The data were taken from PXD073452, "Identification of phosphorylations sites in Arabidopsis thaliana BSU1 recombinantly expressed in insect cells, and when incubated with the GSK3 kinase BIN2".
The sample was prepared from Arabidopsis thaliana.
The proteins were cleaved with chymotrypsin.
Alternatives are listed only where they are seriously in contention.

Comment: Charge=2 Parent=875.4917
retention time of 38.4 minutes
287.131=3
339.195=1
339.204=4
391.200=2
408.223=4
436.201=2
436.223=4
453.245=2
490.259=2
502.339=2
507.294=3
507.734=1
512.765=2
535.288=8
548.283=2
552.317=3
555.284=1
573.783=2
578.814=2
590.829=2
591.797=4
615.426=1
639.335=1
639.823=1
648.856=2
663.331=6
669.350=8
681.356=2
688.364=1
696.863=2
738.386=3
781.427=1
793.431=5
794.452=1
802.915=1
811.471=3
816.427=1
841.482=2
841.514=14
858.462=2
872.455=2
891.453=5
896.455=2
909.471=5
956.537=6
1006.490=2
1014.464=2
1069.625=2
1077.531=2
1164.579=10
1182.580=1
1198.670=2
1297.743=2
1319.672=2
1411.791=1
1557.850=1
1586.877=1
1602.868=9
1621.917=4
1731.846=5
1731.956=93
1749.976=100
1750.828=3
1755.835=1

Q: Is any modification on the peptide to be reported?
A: Nope.

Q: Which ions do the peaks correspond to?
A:
502.339 y4
615.426 y5
841.514 y7
956.537 y8
1069.625 y9
1198.670 y10
1297.743 y11
1411.791 y12
1621.917 y14
811.471 y14²⁺
339.204 b3
453.245 b4
552.317 b5
681.356 b6
794.452 b7
909.471 b8
590.829 y10-H2O²⁺
436.223 b4-NH3
535.288 b5-NH3
891.453 b8-H2O
793.431 b14-H2O²⁺
1749.976 parent

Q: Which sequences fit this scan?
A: QPLNVEIDPEIQKVK
Estimated confidence: firm, 99%
Competing matches: none found

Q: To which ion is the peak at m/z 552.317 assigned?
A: m/z 552.317 is assigned as b5, that is, the first 5 residues (QPLNV), charge 1+.